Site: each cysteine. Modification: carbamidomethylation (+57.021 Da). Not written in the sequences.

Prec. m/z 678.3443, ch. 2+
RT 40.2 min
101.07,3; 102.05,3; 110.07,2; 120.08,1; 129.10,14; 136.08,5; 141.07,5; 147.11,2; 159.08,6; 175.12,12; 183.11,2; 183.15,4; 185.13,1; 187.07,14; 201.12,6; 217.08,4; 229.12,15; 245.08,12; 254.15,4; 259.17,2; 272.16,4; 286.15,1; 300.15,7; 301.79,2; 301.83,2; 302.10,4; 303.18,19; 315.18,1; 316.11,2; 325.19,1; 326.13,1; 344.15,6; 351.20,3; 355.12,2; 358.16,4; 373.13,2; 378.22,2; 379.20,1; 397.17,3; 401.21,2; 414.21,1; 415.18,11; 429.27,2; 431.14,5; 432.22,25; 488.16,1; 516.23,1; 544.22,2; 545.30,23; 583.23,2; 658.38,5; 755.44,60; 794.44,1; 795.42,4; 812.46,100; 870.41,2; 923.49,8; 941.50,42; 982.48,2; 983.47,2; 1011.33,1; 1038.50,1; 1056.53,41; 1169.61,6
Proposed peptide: ADLDEGPIIEQR
Match confidence: 0.99
PTMs: none
Theoretical neutral mass: 1354.6729 Da
Mass error: +0.9 ppm
Cleavages seen: 10 of 11
Taxon: Sordaria macrospora
Precursor neutral mass: 1354.674 Da
Order taken from the database: A1-D2
Explained peaks: 101.07 -> Q immonium | 102.05 -> E immonium | 159.08 -> a2 | 175.12 -> y1 | 187.07 -> b2 | 201.12 -> int(DL-CO) | 217.08 -> int(DE-CO) | 229.12 -> int(DL) | 245.08 -> int(DE) | 272.16 -> a3 | 286.15 -> y2-NH3 | 300.15 -> b3 | 302.10 -> int(DEG) | 303.18 -> y2 | 344.15 -> int(DLD) | 358.16 -> int(LDE) | 378.22 -> y6++ | 397.17 -> b4-H2O | 414.21 -> y3-H2O | 415.18 -> b4 | 432.22 -> y3 | 516.23 -> a5 | 544.22 -> b5 | 545.30 -> y4 | 583.23 -> b6-H2O | 658.38 -> y5 | 755.44 -> y6 | 794.44 -> y7-H2O | 812.46 -> y7 | 923.49 -> y8-H2O | 941.50 -> y8 | 1056.53 -> y9 | 1169.61 -> y10

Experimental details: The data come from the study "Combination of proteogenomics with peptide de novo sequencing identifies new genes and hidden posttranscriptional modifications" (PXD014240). This sample is of Sordaria macrospora origin. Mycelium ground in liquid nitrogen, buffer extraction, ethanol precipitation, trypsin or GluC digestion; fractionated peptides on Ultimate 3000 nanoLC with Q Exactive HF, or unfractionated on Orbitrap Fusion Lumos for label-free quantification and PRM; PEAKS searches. Sample details: strain: R19027 (wild type); genotype: wild type; genome: PRJNA391581; material: mycelium; time: 7 days; medium: BMM liquid medium; method: trypsin digestion, pH 8. Proteolysis: trypsin.